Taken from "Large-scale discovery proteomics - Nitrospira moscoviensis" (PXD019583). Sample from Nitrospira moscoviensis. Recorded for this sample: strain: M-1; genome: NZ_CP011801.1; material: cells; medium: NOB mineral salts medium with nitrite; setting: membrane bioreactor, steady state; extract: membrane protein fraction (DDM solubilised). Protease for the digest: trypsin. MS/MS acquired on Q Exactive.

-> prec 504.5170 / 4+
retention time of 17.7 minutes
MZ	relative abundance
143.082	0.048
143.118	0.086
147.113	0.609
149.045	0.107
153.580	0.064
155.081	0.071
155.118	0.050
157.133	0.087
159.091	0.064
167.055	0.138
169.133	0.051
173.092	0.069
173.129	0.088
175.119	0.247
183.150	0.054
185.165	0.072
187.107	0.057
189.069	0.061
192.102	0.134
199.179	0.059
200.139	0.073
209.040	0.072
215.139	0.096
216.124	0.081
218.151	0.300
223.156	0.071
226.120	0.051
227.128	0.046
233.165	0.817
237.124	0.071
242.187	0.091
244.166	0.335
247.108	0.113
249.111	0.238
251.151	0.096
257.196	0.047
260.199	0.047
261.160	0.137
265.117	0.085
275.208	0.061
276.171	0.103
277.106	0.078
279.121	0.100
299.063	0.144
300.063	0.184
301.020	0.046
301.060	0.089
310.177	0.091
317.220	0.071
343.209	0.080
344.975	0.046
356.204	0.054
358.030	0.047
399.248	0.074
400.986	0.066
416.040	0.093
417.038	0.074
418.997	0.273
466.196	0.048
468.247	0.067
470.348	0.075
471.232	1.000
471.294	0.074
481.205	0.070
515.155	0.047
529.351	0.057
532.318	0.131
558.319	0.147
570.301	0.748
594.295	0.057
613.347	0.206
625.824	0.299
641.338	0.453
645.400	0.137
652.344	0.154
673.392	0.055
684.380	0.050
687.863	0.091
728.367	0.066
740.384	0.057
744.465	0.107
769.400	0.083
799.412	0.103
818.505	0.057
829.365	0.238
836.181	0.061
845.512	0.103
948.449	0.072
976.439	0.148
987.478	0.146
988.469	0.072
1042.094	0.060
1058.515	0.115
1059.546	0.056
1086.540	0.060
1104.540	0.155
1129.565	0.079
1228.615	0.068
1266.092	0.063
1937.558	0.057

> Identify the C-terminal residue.
Lysine, K.

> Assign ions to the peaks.
147.11 [y1 +K] | 218.15 [y2 +A] | 317.22 [y3 +V] | 558.32 [y11^2+] | 652.34 [y13^2+ +GM] | 687.86 [y14^2+ +A] | 356.20 [b3 +RQA] | 471.23 [b4 +D] | 570.30 [b5 +V] | 641.34 [b6 +A] | 769.40 [b8 +AG] | 1228.62 [b12] | 200.14 [y2-H2O] | 613.35 [a6]

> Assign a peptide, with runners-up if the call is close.
RQADVAAGMATRLDGGQVAK
Conf.: 0.99

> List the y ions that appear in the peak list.
y1, y2, y3, y11, y13 and y14.